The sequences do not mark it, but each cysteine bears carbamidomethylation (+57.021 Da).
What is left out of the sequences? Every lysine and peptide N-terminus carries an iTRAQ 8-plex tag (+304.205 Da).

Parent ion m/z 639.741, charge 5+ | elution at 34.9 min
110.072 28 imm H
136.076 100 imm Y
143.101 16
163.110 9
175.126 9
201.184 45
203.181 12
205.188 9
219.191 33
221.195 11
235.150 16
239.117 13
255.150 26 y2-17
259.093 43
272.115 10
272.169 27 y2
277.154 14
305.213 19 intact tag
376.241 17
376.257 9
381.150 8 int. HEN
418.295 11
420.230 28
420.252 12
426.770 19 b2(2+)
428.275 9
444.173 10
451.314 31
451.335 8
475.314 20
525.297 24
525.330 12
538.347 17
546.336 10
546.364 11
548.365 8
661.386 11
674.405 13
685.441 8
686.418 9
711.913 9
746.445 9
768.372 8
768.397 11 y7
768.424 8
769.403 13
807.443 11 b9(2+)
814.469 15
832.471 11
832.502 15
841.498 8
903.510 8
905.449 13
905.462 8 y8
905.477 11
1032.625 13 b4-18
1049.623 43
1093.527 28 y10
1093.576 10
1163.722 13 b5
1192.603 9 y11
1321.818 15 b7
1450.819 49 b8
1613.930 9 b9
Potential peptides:
- DKPTLTGEYLIYVSTHENPGVPR [fairly high]
Formula: C130[13C]14H228N36[15N]2O43
Theoretical neutral mass: 3193.7233 Da
Matched intensity: 36%
Cleavages seen: 10 of 22
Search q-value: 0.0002
Measured neutral mass: 3193.669 Da

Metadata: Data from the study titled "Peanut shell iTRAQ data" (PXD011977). The sample comes from Arachis hypogaea. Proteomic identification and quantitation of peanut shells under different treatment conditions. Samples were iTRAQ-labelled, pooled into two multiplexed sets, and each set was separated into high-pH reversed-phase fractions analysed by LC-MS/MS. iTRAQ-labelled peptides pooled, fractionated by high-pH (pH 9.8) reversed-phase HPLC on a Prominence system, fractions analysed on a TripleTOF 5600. The sample: run type: fraction series; material: shell; extract: high-pH reversed-phase peptide fraction; itraq channels: mixed treatment conditions. Digestion was done with trypsin. Data were collected on TripleTOF 5600.